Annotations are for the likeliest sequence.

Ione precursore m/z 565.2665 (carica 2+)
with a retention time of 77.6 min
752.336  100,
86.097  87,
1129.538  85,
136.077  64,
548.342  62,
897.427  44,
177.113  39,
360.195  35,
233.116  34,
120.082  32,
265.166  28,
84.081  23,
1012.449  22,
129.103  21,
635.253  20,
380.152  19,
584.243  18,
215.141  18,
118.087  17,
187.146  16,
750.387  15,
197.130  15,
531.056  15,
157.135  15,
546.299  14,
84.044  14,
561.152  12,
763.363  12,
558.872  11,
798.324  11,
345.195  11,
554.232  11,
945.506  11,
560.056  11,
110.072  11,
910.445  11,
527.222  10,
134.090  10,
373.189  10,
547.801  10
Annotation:
118.087	y1
233.116	y2
380.152	y3
527.222	y4
584.243	y5
752.336	y7
215.141	b2
546.299	b5
750.387	b7
897.427	b8
1012.449	b9
197.130	b2-H2O
360.195	b3-H2O
187.146	a2
1129.538	p
373.189	int PAGF
635.253	int PAGFM(ox)D
86.097	imm L/I
120.082	imm F
136.077	imm Y
Putative peptide: ITYPAGFM(ox)DV
Chance of being right: 0.99
Next best: none
Modified residues: oxidation on M8
Theoretical neutral mass: 1128.5161 Da
Matched intensity: 66%
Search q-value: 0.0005
Protein's organism: Homo sapiens
Measured neutral mass: 1128.518 Da
Residues whose order the peaks leave open: I1-T2, P4-A5

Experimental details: The sample was sourced from Homo sapiens. Recorded for this sample: run type: fraction series; strain: SK-N-MC expressing HLA-A*02:01; material: cells; health: Ewing sarcoma; treatment: untreated; extract: HLA class I peptides (bb7.2 immunoprecipitation); fraction: 9. Protease treatment was omitted before the peptides were measured. The peptides were measured on Orbitrap Fusion.